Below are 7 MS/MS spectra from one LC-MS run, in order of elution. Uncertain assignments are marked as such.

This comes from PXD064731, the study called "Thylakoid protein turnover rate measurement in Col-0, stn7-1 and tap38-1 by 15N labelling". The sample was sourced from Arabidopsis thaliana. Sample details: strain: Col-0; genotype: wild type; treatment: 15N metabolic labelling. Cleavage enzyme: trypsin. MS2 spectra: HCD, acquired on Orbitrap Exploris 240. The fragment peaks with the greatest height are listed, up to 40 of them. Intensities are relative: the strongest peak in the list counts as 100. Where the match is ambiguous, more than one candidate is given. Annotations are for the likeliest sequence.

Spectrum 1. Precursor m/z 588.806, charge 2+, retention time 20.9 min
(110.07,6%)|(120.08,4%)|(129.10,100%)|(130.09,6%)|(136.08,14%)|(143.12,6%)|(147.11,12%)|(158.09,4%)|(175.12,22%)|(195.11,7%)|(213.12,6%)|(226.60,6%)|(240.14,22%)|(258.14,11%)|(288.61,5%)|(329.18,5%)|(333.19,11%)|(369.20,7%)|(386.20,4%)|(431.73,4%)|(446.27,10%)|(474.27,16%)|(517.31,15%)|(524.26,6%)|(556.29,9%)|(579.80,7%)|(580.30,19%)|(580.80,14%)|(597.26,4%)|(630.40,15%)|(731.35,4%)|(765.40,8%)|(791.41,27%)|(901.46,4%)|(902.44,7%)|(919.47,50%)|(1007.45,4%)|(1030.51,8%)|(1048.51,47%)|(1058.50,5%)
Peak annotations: y1 +R (175.12), y3 +GT (333.19), y4 +L (446.27), y5 +A (517.31), y6 +L (630.40), y8 +Q(deam)C(cam) (919.47), y9 +E (1048.51), b2 +KE (258.14), b6 (731.35), b8 +LG (901.46), y1-NH3 (158.09), y8-NH3 (902.44), y9-H2O (1030.51), b2-H2O (240.14), p-H2O++ (579.80)
Possible peptides:
#1 KEQ(deam)C(cam)LALGTR	70%
Precursor neutral mass: 1175.597 Da

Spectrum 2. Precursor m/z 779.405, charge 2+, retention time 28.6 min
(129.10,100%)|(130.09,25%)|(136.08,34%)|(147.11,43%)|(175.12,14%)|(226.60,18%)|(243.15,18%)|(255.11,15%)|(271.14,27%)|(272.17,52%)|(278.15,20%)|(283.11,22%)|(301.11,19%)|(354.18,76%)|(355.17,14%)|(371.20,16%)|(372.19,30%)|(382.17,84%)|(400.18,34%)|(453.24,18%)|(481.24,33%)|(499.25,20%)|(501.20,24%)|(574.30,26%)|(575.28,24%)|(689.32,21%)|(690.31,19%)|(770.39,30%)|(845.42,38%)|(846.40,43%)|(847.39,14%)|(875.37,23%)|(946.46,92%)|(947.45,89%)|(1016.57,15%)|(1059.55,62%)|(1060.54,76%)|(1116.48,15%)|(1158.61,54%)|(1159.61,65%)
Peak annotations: y1 +K (147.11), y7 (574.30), y8 +D (689.32), y10 +GV (845.42), y11 +T (946.46), y12 +I (1059.55), y13 +V (1158.61), b4 (301.11), b5 +V (400.18), b6 +V (499.25), y1-H2O (129.10), y1-NH3 (130.09), b4-H2O (283.11), b5-H2O (382.17), b6-H2O (481.24), a5 (372.19), internal GGGV (271.14)
Possible peptides:
#1 Q(deam)GGGVVITGVDGGGNAAK	99%
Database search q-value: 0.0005 | Precursor neutral mass: 1556.795 Da

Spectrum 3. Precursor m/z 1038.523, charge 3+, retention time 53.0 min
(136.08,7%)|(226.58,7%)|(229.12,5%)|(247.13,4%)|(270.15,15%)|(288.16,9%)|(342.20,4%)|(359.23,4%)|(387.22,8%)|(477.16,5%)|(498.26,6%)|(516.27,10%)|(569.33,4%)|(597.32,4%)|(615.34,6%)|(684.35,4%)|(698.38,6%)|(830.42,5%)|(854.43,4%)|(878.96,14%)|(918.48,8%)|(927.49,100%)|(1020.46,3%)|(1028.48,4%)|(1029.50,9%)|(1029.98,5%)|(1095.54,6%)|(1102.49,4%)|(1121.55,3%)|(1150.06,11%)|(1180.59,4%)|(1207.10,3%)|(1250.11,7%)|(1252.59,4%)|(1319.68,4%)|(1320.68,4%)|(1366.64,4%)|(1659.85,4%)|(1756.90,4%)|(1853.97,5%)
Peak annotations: y17 (1659.85), y17++ (830.42), y18 +P (1756.90), y18++ (878.96), y19 +P (1853.97), y19++ (927.49), y23++ (1121.55), y24++ +G (1150.06), y26++ +SI (1250.11), b3 +SSL (288.16), b4 +V (387.22), b5 +E (516.27), b6 +V (615.34), y19-H2O++ (918.48), b3-H2O (270.15), b5-H2O (498.26), b6-H2O (597.32), b7-H2O (684.35), a4 (359.23), internal VE (229.12), internal LVE (342.20)
Possible peptides:
#1 SSLVEVSIGGESDPPPSSSGSGGDDKQIALLK	90%
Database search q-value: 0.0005 | Precursor neutral mass: 3112.547 Da | Termini: one end was not made by the enzyme

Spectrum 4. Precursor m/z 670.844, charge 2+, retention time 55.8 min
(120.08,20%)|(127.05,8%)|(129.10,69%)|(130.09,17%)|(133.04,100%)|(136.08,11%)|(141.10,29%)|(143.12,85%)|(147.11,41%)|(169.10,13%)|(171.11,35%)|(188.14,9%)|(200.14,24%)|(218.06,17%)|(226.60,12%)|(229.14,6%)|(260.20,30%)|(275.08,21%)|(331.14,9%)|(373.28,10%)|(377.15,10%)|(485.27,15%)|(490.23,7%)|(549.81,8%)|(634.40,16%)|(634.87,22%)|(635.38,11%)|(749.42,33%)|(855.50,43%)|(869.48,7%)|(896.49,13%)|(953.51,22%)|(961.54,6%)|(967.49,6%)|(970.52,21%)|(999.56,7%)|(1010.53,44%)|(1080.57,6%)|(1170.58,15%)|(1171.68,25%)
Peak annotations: y1 +K (147.11), y2 +I (260.20), y3 +I (373.28), y5 +NF (634.40), y6 +N(deam) (749.42), y7 +F (896.49), y8 +G (953.51), y9 +G (1010.53), y10 +C(cam) (1170.58), b2 +GL (171.11), b3 +C(cam) (331.14), y1-H2O (129.10), y1-NH3 (130.09), a2 (143.12), internal C(cam)G (218.06), internal C(cam)GG (275.08), internal FN(deam)N (377.15), internal N(deam)NFI (490.23), imm(F) (120.08), imm(C(cam)) (133.04)
Possible peptides:
#1 GLC(cam)GGFN(deam)NFIIK	70%
#2 GLC(cam)GGFNN(deam)FIIK	25%
Same sequence; the site is what is uncertain.
Precursor neutral mass: 1339.673 Da

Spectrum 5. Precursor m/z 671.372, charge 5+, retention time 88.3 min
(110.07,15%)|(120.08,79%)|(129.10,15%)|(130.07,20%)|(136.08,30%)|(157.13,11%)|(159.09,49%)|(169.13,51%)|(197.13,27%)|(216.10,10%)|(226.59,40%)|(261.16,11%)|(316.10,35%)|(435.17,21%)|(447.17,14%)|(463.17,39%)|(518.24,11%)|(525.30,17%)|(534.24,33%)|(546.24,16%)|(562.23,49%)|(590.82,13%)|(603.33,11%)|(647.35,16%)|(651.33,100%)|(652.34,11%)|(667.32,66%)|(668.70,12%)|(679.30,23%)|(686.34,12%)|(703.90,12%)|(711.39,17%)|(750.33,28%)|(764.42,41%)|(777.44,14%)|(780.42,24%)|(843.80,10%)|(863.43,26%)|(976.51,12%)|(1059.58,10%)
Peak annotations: y5 (679.30), y6 +A (750.33), y7 +I (863.43), y8 +L (976.51), y22+++ (843.80), b2 +PV (197.13), b6 (525.30), b7 +W (711.39), b19+++ (668.70), y6-CH4SO (686.34), y9-CH4SO (1059.58), a2 (169.13), internal TGG (216.10), imm(H) (110.07), imm(F) (120.08), imm(Y) (136.08), imm(W) (159.09)
Possible peptides:
#1 PVTGGLWLTDIAHHHLAIAILFLIAGHM(ox)YR	90%
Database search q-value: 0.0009 | Precursor neutral mass: 3351.824 Da | Termini: one end was not made by the enzyme

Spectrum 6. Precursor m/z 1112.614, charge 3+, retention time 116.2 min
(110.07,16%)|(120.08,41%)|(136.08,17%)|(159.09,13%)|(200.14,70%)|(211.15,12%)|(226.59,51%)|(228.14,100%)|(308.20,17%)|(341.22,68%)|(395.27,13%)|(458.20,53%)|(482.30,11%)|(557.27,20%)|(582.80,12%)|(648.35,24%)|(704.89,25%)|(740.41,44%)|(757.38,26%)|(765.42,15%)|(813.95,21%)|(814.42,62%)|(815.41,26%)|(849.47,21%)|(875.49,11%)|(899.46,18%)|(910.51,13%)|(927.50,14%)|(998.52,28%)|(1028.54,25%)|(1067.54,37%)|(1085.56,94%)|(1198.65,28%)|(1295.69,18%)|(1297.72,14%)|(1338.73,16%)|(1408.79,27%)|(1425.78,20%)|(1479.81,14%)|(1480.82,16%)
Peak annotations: y5 (458.20), y6 +V (557.27), y8 +SI (757.38), y9 +G (814.42), y10 +L (927.50), y11 +T (1028.54), y12 +G (1085.56), y13 +L (1198.65), y14 +V (1297.72), b2 +NI (228.14), b3 +I (341.22), b8 (910.51), b12 (1338.73), b13 +S (1425.78), y12-H2O (1067.54), a2 (200.14), internal IP (211.15), internal IPP (308.20), internal PLLA (395.27), imm(H) (110.07), imm(F) (120.08)
Possible peptides:
#1 NIIPPIFDTLDVSPLLAFAVLGTLGSIVHGSTG via the M+1 peak	90%
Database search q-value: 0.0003 | Precursor neutral mass: 3334.820 Da (M+1 peak)

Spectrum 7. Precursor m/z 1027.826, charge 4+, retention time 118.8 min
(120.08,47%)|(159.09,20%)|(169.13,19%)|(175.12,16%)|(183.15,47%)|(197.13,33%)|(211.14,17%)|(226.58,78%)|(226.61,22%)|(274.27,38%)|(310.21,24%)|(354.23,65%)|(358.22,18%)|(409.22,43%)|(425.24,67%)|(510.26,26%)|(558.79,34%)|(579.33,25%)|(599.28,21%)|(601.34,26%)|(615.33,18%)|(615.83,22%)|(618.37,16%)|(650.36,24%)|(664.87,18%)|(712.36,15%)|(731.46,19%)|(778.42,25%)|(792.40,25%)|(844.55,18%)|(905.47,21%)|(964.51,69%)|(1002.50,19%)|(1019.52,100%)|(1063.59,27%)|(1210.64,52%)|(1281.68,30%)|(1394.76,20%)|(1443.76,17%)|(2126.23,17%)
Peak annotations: y1 +R (175.12), y3 +SF (409.22), y5 +AV (579.33), y6 +A (650.36), y7 +Q (778.42), y8 +W (964.51), y9 +V (1063.59), y10 +F (1210.64), y11 +A (1281.68), y12 +L (1394.76), b2 +LP (211.14), b7 (792.40), b8 +L (905.47), b9 +N (1019.52), b13 (1443.76), b9-NH3 (1002.50), a2 (183.15), internal PV-CO (169.13), internal PV (197.13), internal PIV (310.21), internal PLF (358.22), internal PIVD (425.24), internal PLFFL (618.37), internal PLFFLL (731.46), imm(F) (120.08), imm(W) (159.09)
Possible peptides:
#1 LPEAYAFLNPIVDVMPVIPLFFLLLAFVWQAAVSFR via the M+1 peak	90%
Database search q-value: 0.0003 | Protein match: Photosystem II reaction center protein K (psbK, P56782) | Protein positions: 26-61 | Species: Arabidopsis thaliana | Precursor neutral mass: 4107.275 Da (M+1 peak)